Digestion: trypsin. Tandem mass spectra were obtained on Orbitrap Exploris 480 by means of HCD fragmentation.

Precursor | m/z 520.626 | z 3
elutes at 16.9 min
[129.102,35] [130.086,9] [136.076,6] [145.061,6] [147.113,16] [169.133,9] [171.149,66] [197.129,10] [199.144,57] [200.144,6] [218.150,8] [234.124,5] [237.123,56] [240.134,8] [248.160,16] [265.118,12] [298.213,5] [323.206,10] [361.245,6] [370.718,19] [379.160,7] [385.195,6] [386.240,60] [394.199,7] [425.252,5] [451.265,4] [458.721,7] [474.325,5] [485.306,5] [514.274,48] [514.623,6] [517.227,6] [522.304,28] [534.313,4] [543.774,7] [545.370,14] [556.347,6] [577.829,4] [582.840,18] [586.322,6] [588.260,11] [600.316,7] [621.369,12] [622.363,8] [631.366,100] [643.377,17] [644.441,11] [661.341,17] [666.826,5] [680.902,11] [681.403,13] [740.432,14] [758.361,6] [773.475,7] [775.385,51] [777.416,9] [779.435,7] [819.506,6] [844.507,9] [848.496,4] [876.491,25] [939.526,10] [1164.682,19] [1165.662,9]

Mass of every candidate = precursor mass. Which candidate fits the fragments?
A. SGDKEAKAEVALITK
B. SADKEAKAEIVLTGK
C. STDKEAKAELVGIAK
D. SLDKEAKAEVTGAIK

Candidate A, SGDKEAKAEVALITK. The b and y ions that match come to 15 for A, 1 for B, 2 for C and 1 for D.

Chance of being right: 99%
Peak labels:
129.102,y1-H2O+
130.086,y1-NH3+
145.061,b2+
147.113,y1+
248.160,y2+
361.245,y3+
385.195,b8-H2O++
394.199,b8++
458.721,b9++
474.325,y4+
514.623,p-H2O+++
517.227,b5+
543.774,b11++
545.370,y5+
588.260,b6+
600.316,b12++
644.441,y6+
773.475,y7+
844.507,y8+
Likely co-fragmented peptide: VVVPPKGAAPSAVPAAK/3 at m/z 520.31, with b2+ 199.144, y2+ 218.150, b3+ 298.213, y4+ 386.240, y5+ 485.306, y6+ 556.347, y7+ 643.377, y8+ 740.432, b9+ 819.506, y11+ 939.526